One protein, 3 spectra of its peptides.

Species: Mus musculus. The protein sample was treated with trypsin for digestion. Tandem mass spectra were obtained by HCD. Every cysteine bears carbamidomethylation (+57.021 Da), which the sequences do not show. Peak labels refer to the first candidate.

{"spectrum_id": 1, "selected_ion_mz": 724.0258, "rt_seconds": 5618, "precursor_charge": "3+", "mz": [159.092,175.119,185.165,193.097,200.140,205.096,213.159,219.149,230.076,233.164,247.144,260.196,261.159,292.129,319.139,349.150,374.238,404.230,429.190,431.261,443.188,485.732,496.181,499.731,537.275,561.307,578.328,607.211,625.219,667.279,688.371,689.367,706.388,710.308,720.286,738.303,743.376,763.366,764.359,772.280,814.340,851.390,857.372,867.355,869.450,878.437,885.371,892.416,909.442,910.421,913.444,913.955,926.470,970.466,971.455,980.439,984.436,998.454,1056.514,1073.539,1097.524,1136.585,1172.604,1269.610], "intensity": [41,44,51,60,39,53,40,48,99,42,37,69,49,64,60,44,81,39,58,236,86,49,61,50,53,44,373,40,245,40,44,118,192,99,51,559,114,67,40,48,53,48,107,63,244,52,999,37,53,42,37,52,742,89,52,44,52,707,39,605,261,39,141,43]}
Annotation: 260.196 = y2 +IK; 374.238 = y3 +N; 431.261 = y4 +G; 578.328 = y5 +F; 706.388 = y6 +Q; 869.450 = y7 +Y; 926.470 = y8 +G; 1073.539 = y9 +F; 537.275 = y9++; 1172.604 = y10 +V; 496.181 = b5; 625.219 = b6 +E; 738.303 = b7 +I; 885.371 = b8 +F; 443.188 = b8++; 998.454 = b9 +L; 499.731 = b9++; 1097.524 = b10 +V; 561.307 = y5-NH3; 689.367 = y6-NH3; 909.442 = y8-NH3; 1056.514 = y9-NH3; 607.211 = b6-H2O; 720.286 = b7-H2O; 867.355 = b8-H2O; 980.439 = b9-H2O; 710.308 = a7; 857.372 = a8; 970.466 = a9; 185.165 = internal LV-CO; 205.096 = internal FG; 213.159 = internal LV; 219.149 = internal VF-CO; 233.164 = internal IF-CO; 247.144 = internal VF; 261.159 = internal IF; 292.129 = internal YQ; 319.139 = internal FGN; 349.150 = internal GYQ
Peptide call: ADHGDEIFLVFGYQFGNIK
Est. probability: 99%

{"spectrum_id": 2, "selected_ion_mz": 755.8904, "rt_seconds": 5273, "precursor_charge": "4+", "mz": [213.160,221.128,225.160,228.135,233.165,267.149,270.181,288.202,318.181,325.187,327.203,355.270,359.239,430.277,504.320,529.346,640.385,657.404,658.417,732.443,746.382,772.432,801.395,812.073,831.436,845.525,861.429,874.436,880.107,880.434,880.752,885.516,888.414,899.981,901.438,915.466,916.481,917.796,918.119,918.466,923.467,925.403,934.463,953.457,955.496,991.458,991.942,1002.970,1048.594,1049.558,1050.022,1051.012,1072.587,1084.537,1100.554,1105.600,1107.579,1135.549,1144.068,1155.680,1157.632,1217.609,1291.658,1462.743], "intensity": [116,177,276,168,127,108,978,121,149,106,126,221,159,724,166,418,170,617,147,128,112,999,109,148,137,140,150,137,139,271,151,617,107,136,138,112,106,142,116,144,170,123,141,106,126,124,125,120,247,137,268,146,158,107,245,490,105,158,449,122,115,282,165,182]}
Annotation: 288.202 = y2 +LR; 359.239 = y3 +A; 430.277 = y4 +A; 529.346 = y5 +V; 657.404 = y6 +Q; 772.432 = y7 +D; 885.516 = y8 +L; 1048.594 = y9 +Y; 1105.600 = y10 +G; 1291.658 = y11 +W; 1462.743 = y13 +GN; 831.436 = y15++ +AK; 899.981 = y16++ +H; 1050.022 = y19++ +GDQ; 1100.554 = y20++ +T; 1144.068 = y21++ +S; 1217.609 = y22++ +F; 812.073 = y22+++; 880.107 = y24+++ +GF; 917.796 = y25+++ +L; 270.181 = b3 +LGV; 640.385 = y6-NH3; 955.496 = y17-NH3++; 1135.549 = y21-NH3++; 213.160 = internal VL; 228.135 = internal QV; 318.181 = internal LGF; 327.203 = internal GVLG; 880.434 = y24+++ 13C
Peptide call: LGVLGFFSTGDQHAKGNWGYLDQVAALR
Est. probability: 99%

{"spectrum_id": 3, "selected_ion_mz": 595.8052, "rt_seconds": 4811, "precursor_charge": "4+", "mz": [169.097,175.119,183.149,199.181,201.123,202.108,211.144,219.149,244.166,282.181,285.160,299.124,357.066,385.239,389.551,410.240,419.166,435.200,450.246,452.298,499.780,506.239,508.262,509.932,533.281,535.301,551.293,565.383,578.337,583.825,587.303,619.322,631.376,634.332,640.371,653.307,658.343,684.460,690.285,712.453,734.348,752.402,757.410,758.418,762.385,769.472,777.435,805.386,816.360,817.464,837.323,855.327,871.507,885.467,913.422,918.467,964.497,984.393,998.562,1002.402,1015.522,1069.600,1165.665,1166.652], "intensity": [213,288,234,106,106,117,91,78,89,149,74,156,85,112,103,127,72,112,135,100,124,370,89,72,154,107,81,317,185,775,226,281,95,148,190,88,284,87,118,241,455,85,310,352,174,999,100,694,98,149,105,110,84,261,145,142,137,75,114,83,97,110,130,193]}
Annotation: 175.119 = y1 +R; 450.246 = y3 +FQ; 587.303 = y4 +H; 658.343 = y5 +A; 757.410 = y6 +V; 885.467 = y7 +Q; 998.562 = y8 +L; 499.780 = y8++; 1069.600 = y9 +A; 535.301 = y9++; 1166.652 = y10 +P; 583.825 = y10++; 389.551 = y10+++; 640.371 = y11++ +I; 855.327 = b7; 1002.402 = b8 +F; 690.285 = b6-H2O; 837.323 = b7-H2O; 419.166 = b7-H2O++; 984.393 = b8-H2O; 282.181 = internal IPA; 410.240 = internal PALQ
Peptide call: EMKGDFM[+15.9949]FVIPALQVAHFQR
Est. probability: 85%
Close rivals: EM[+15.9949]KGDFMFVIPALQVAHFQR (prob. 10%)
The peaks do not settle the modification site.

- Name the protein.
  Pyrethroid hydrolase Ces2e (Ces2e, Q8BK48).

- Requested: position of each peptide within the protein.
  LGVLGFFSTGDQHAKGNWGYLDQVAALR (179-206), EMKGDFMFVIPALQVAHFQR (409-428), ADHGDEIFLVFGYQFGNIK (455-473).

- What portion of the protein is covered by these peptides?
  67 of 559 residues, which is 12%.